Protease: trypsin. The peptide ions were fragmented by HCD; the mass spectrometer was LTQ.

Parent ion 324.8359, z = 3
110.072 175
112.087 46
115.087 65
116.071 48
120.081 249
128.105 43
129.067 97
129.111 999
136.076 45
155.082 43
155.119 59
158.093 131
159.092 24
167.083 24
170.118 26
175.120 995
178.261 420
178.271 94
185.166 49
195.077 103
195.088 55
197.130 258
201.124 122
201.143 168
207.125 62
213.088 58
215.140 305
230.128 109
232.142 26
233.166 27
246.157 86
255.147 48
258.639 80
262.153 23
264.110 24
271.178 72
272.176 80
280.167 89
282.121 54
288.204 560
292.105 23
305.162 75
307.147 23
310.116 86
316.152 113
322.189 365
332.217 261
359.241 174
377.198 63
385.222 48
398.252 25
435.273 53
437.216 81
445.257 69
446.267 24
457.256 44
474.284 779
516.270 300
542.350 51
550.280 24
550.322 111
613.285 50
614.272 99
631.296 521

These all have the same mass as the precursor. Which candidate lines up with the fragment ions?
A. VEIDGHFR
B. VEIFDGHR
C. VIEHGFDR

Option A. Matched b and y ions stand at 8 for A, 4 for B and 4 for C.

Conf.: 99%
Assigned peaks: 110.072: Imm-H, 112.087: Imm-R-NH3, 120.081: Imm-F, 158.093: y1-NH3, 175.120: y1, 201.124: a2, 230.128: y3 2+, 258.639: y4 2+, 305.162: y2-NH3, 307.147: y5-H2O 2+, 310.116: DGH internal, 316.152: y5 2+, 322.189: y2, 437.216: y7 2+, 516.270: y4, 613.285: y5-H2O, 614.272: y5-NH3, 631.296: y5